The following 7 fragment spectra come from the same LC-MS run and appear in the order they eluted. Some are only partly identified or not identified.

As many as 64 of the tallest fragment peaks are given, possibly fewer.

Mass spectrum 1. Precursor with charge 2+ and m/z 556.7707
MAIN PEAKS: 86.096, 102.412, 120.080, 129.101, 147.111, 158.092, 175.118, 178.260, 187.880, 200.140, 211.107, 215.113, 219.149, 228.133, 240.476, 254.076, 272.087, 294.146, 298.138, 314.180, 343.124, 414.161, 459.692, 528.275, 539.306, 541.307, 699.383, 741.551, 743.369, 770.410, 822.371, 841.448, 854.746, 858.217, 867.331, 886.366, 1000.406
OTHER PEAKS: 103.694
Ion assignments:
mz,ion
86.10,imm. L/I
770.41,y8
699.38,y7
129.10,y1-H2O
343.12,b3
841.45,y9
272.09,b2
254.08,b2-H2O
147.11,y1
541.31,y5
414.16,b4
Interpretation: [Acetyl]-NDAASAGHISK
Posterior probability: 75%

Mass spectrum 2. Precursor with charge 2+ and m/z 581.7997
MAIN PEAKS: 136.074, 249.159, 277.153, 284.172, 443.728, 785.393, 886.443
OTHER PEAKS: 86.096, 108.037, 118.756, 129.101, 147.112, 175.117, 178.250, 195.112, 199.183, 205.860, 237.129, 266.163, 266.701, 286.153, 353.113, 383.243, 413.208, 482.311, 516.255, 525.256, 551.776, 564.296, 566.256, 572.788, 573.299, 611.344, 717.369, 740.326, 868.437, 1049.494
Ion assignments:
mz,ion
886.44,y7
249.16,a2
136.07,imm. Y
785.39,y6
284.17,y2
443.73,y7++
277.15,b2
572.79,precursor-H2O++
1049.49,y8
611.34,y5
525.26,y8++
86.10,imm. L/I
868.44,y7-H2O
383.24,y3
147.11,y1
516.26,y8-H2O++
482.31,y4
129.10,y1-H2O
Interpretation: LYTC[+71.0371]EVVHK
Posterior probability: 90%

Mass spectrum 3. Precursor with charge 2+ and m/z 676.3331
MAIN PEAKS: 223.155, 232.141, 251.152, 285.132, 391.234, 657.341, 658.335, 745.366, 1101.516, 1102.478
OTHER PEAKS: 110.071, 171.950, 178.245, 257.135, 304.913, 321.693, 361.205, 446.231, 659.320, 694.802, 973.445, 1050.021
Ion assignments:
mz,ion
223.16,a2
1101.52,y10
251.15,b2
232.14,y2
973.45,y9
446.23,y4
361.21,b3-H2O
110.07,imm. H
Interpretation: HIQIDSPDVN[Deamidated]GR
Posterior probability: 70%

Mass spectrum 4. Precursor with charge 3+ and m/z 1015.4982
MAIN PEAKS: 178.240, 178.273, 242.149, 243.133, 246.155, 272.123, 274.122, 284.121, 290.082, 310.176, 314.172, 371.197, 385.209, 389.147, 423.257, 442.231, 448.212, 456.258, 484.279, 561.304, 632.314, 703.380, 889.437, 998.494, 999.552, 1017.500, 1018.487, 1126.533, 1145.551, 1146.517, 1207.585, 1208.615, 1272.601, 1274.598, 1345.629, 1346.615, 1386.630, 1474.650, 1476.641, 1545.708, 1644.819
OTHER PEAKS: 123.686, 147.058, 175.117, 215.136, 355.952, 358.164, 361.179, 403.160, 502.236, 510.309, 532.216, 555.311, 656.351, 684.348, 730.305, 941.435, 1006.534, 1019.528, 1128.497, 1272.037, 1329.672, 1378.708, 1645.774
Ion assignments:
mz,ion
1274.60,y10
314.17,b3
1145.55,y9
243.13,b2
998.49,y8
371.20,b4
442.23,b5
215.14,a2
555.31,b6
684.35,y5
175.12,y1
Interpretation: LEAGALVLADAGLC[+71.0371]C[+71.0371]IDEFNSLKEHDR
Posterior probability: 90%

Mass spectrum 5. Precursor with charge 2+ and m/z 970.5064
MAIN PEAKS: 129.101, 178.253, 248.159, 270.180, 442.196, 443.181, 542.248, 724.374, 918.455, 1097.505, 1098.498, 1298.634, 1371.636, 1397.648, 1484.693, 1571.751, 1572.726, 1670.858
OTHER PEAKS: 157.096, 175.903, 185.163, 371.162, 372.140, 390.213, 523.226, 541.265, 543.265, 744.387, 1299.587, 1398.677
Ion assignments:
mz,ion
270.18,b3
1571.75,y14
918.46,y8
1371.64,y12
129.10,a2
248.16,y2
541.27,internal YYIT
744.39,y6
1398.68,b14-H2O
157.10,b2
Interpretation: GVLVSLN[Ammonia-loss]DQISSGYYITK
Posterior probability: 30%
Other candidates: GVLVSLNDQ[Ammonia-loss]ISSGYYITK - 5%
These differ only in where the modification sits.

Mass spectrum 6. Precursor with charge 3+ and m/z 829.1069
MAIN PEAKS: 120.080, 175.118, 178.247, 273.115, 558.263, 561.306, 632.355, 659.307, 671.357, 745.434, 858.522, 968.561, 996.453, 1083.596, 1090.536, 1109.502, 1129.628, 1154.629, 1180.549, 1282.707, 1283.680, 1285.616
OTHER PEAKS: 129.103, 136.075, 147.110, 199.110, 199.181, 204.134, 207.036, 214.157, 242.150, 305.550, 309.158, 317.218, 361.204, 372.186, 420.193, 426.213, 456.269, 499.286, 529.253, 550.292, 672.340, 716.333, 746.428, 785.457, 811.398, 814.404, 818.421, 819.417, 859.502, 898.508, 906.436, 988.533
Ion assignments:
mz,ion
1154.63,y11
632.36,y5
745.43,y6
1083.60,y10
1090.54,b9
1282.71,y12
858.52,y7
671.36,b5
968.56,y9-H2O
561.31,y4
175.12,y1
558.26,b4
120.08,b2-H2O++
242.15,internal QL
819.42,b6 M+1
818.42,b6
814.40,b15++
214.16,internal QL-CO
456.27,y8-H2O++
372.19,b3
361.20,y2
Interpretation: KQDWIFSGQLQAN[Ammonia-loss]GALIASLWR
Posterior probability: 70%

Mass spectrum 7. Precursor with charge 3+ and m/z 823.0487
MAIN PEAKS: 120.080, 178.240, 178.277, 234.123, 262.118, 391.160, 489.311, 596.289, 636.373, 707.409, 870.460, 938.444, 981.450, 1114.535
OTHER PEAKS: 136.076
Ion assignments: -
Interpretation: no confident match

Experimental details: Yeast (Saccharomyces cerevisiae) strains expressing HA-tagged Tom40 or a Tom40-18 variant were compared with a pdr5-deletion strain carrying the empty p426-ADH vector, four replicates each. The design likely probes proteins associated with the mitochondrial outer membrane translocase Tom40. Recorded for this sample: organism: Saccharomyces cerevisiae. The protein sample was treated with trypsin for digestion. Fragmentation used: HCD.